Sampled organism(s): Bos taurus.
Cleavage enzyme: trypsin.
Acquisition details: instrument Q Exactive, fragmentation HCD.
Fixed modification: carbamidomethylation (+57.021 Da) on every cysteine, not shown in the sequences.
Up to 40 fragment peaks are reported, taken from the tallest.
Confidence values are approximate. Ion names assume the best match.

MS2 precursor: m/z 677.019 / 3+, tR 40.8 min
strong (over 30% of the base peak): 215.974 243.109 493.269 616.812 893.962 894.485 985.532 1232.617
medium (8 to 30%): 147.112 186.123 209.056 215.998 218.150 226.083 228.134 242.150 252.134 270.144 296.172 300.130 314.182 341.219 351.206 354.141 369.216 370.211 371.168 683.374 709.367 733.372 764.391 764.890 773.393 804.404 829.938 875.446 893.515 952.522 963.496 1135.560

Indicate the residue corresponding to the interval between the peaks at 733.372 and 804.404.
The spacing comes out at 71.032. That corresponds to alanine (A), residue mass 71.037.

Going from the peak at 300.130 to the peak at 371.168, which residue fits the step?
gap=71.038; residue=alanine (A); residue mass=71.037

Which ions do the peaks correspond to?
147.112 y1 +K
218.150 y2 +A
733.372 y7
804.404 y8 +A
875.446 y9 +A
1135.560 y11 +PY
1232.617 y12 +P
616.812 y12(2+)
709.367 y14(2+) +GK
773.393 y15(2+) +Q
829.938 y16(2+) +I
893.962 y18(2+) +GA
243.109 b2 +NQ
300.130 b3 +G
371.168 b4 +A
894.485 b9
764.391 y15-H2O(2+)
764.890 y15-NH3(2+)
226.083 b2-NH3
354.141 b4-NH3
186.123 int. GK
242.150 int. IQ
314.182 int. QGK
370.211 int. QGAI

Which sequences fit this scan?
- NQGAIQGKPPYAASAEEVAK [high, 99%]

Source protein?
Constitutive coactivator of PPAR-gamma-like protein 1 (FAM120A, A6H7H1), residues 1006 to 1025.

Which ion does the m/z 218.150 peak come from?
m/z 218.150 corresponds to y2, i.e. the last 2 residues (AK), charge 1+.